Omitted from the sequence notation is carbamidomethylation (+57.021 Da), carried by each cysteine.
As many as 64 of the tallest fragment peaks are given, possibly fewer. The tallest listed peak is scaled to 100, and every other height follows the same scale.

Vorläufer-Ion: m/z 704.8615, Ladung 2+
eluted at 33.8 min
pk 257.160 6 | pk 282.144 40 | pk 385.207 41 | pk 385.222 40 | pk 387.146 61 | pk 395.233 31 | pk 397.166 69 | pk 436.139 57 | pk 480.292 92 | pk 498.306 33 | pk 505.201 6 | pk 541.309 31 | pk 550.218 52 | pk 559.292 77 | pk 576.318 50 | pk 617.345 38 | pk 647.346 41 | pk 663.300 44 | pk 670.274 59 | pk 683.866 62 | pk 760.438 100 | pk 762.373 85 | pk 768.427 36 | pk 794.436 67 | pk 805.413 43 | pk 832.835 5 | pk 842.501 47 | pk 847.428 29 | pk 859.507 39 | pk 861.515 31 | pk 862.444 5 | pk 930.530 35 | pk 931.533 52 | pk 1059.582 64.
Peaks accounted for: 257.16 -> internal-AGK, 385.22 -> internal-AGKQ, 550.22 -> b5, 559.29 -> y5-NH3, 576.32 -> y5, 647.35 -> y6, 760.44 -> y7, 762.37 -> b7, 859.51 -> y8, 930.53 -> y9, 1059.58 -> y10
Peptide candidates:
#1 AYDEAVLAGKQPF [confident]
PTMs: none
Theoretical neutral mass: 1407.7034 Da
Error: +3.6 ppm
Bond coverage: 6 of 12
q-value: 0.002
Organism: Chlamydomonas reinhardtii
Precursor neutral mass: 1407.708 Da
Specificity: one end was not made by the enzyme
Residues the ladder does not order: A1-D3, G9-F13

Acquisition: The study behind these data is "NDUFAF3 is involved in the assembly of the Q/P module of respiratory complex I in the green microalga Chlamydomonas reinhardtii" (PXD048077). Species: Chlamydomonas reinhardtii. Recorded for this sample: material: purified mitochondria; extract: immunoprecipitation eluate. The protease used was trypsin. MS instrument: Q Exactive.